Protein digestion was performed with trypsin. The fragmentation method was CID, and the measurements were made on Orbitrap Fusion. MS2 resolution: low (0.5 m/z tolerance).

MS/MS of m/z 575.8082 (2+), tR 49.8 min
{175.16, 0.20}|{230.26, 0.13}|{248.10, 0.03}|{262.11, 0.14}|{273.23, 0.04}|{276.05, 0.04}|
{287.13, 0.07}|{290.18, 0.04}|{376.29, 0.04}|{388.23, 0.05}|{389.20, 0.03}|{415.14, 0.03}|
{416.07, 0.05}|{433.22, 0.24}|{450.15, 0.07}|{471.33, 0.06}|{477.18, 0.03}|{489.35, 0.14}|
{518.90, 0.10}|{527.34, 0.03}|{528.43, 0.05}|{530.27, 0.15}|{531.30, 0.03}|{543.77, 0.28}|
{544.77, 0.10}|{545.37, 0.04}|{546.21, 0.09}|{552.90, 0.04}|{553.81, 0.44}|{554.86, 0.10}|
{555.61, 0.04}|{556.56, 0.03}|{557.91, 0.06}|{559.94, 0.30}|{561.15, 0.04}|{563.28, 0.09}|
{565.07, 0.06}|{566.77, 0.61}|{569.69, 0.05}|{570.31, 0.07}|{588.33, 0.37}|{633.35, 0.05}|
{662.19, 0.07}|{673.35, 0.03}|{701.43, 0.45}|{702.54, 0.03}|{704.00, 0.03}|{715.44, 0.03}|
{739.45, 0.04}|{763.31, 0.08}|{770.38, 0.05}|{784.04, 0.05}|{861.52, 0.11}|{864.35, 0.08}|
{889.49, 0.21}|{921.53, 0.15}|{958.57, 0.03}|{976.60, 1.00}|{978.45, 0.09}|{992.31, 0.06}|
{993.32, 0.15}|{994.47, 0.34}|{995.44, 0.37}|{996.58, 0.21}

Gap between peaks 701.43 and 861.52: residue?
The match is cysteine (C) with carbamidomethylation: gap 160.09, residue mass 160.03.

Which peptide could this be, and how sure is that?
* (tmt)-GTTVIC(cam)DR [99%]

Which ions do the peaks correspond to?
ion	m/z
b7	976.60
precursor-H2O^2	566.77
b5	701.43
b4	588.33
y1	175.16
b3	489.35
b6	861.52
y4-NH3	546.21
y4	563.28
y6	763.31
y7	864.35
b1	287.13
b4-H2O	570.31
y3	450.15
b3-H2O	471.33
b2	388.23
y4-H2O	545.37
y2	290.18
b5 iso1	702.54
b7-H2O	958.57

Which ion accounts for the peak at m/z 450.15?
The m/z 450.15 peak is y3, meaning the last 3 residues (CDR), charge 1+.

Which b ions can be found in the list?
b1, b2, b3, b4, b5, b6 and b7.